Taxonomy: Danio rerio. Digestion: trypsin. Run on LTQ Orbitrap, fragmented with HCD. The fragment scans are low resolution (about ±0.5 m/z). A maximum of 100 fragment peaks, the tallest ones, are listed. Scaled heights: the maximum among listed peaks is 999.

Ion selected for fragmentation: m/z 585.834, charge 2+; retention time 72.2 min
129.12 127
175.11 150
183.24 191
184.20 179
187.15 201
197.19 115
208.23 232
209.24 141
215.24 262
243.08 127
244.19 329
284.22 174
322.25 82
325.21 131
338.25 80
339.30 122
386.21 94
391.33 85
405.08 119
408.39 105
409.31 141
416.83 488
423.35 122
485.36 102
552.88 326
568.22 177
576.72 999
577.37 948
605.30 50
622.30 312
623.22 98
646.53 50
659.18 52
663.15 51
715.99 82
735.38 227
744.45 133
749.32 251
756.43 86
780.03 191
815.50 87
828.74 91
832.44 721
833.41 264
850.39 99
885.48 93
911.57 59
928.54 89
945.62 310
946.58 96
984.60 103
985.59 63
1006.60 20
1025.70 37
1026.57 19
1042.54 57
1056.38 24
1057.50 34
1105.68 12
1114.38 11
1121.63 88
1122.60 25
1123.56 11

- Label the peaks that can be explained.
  [(175.11, "y1 +R"), (338.25, "y2 +Y"), (409.31, "y3 +A"), (622.30, "y5 +NV"), (735.38, "y6 +L"), (832.44, "y7 +P"), (416.83, "y7 2+"), (945.62, "y8 +L"), (1042.54, "y9 +P"), (339.30, "b3 +QPL"), (605.30, "y5-NH3"), (928.54, "y8-NH3"), (1025.70, "y9-NH3"), (322.25, "b3-NH3"), (744.45, "b7-H2O"), (815.50, "b8-H2O"), (576.72, "parent-H2O 2+"), (623.22, "y5 13C"), (946.58, "y8 13C"), (1026.57, "y9-NH3 13C")]

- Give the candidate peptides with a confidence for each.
  QPLPLNVAYR (99%)

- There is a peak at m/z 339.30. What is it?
  Assignment for m/z 339.30: b3, i.e. the first 3 residues (QPL), charge 1+.

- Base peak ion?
  m/z 576.72 represents parent-H2O 2+, namely the whole peptide after loss of water.